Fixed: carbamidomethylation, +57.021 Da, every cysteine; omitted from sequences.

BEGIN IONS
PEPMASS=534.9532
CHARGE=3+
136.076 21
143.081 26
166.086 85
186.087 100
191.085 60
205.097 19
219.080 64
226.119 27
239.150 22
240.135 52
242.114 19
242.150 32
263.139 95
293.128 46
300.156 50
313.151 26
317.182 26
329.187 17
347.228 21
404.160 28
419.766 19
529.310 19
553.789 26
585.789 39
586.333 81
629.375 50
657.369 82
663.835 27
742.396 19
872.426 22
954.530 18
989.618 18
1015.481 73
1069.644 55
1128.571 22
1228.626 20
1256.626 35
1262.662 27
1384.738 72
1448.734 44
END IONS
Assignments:
ion	m/z
y3	347.23
b5	529.31
b6	586.33
b7	657.37
b7²⁺	329.19
b10	1015.48
b11	1128.57
b12	1256.63
b13	1384.74
b14²⁺	742.40
a7	629.38
a12	1228.63
Plausible peptides:
1. GRITTGAQDDLQKVT, very strong
PTMs: none; Chemical formula: C66H115N21O25; Share of listed intensity explained: 32%; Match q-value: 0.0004; Protein match: AFG3-like protein spg-7 (spg-7, Q9N3T5); Position in protein: 625-639; Protein's organism: Caenorhabditis elegans; Neutral mass: 1601.838 Da; Peptide ends: one end was not made by the enzyme; Residues whose order the peaks leave open: G1-T5, Q8-D10

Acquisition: Sample: Caenorhabditis elegans. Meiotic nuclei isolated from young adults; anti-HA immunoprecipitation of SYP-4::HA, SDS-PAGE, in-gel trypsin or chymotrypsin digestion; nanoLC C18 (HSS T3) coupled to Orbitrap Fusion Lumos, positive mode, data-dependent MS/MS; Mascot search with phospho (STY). The sample: strain: syp-4::ha(ie29); gfp::cosa-1(meIs8); genotype: HA-tagged SYP-4, GFP-tagged COSA-1; material: meiotic nuclei from germline; time: young adult (48 hours after L1); medium: peptone-enriched nematode growth medium with E. coli OP50; treatment: bait: anti-HA antibody (SYP-4::HA); extract: anti-HA immunoprecipitation, in-gel digestion. The proteins had been digested by chymotrypsin.